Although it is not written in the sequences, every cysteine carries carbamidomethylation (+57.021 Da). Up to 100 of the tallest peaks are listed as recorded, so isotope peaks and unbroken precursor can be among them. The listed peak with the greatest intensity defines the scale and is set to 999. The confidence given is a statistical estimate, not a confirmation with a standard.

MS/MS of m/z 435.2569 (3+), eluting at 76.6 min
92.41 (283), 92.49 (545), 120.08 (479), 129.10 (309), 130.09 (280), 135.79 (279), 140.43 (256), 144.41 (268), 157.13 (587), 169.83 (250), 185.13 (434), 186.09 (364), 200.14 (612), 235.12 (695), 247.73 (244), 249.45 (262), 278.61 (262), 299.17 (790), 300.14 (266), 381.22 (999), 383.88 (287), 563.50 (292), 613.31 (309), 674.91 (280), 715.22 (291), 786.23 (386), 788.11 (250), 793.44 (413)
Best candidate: LANIVPMALPHK (prob. 0.70); LANIVPMAIPHK (prob. 0.15)
Precursor neutral mass: 1302.749 Da
Marked peaks, taking the likeliest candidate:
  381.22 y3
  793.44 y7
  185.13 b2
  299.17 b3
  129.10 y1-H2O
  130.09 y1-NH3
  157.13 a2
  300.14 int(PMA)

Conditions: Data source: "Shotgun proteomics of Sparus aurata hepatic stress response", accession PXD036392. The biological source of the sample is Sparus aurata. Sample details: material: liver; trial: overcrowding; time: 54 days. Cleavage enzyme: trypsin. MS/MS acquired on Q Exactive.